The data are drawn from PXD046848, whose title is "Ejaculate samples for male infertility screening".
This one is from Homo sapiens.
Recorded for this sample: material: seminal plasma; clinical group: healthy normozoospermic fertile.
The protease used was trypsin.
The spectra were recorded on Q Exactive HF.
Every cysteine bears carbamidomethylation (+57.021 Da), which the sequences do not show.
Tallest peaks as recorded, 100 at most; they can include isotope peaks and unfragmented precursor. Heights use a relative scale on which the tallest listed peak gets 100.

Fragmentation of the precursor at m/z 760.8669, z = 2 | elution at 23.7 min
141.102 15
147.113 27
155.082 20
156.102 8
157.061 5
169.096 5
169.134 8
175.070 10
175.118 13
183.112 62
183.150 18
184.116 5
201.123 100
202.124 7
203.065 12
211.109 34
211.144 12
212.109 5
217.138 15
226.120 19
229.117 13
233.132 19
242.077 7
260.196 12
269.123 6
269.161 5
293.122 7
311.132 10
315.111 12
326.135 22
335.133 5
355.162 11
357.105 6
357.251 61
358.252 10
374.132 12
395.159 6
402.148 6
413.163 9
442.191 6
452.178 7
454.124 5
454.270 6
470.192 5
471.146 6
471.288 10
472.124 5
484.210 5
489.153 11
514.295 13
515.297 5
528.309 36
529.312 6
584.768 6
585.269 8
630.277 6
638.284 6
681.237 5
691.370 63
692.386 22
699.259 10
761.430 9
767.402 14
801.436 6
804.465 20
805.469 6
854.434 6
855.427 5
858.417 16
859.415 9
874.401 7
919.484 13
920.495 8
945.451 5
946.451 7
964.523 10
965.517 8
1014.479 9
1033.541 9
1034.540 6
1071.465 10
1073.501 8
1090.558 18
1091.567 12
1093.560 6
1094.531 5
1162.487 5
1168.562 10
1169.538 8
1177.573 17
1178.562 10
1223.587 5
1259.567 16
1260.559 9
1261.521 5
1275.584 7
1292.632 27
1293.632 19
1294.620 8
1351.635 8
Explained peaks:
147.113,y1+
260.196,y2+
357.251,y3+
471.288,y4+
528.309,y5+
691.370,y6+
804.465,y7+
919.484,y8+
1033.541,y9+
1090.558,y10+
1177.573,y11+
1292.632,y12+
229.117,b2+
1261.521,b12+
454.270,y4-NH3+
1073.501,y10-NH3+
1275.584,y12-NH3+
638.284,y12-NH3++
211.109,b2-H2O+
326.135,b3-H2O+
413.163,b4-H2O+
470.192,b5-H2O+
699.259,b7-H2O+
201.123,a2+
175.070,int(DS-CO)
183.150,int(PI-CO)
203.065,int(DS)
211.144,int(PI)
269.123,int(GNP)
335.133,int(YGN)
374.132,int(DSGN)
202.124,a2+ iso1
358.252,y3+ iso1
529.312,y5+ iso1
805.469,y7+ iso1
920.495,y8+ iso1
1034.540,y9+ iso1
1091.567,y10+ iso1
1293.632,y12+ iso1
Top candidate: EVDSGNDIYGNPIK - 99%
Elemental formula: C65H101N17O25
Error: +2.5 ppm
Share of listed intensity explained: 54%
Cleavages seen: 12 of 13
Organism: Homo sapiens
Precursor neutral mass: 1519.719 Da
Stretches of unproven order: E1-V2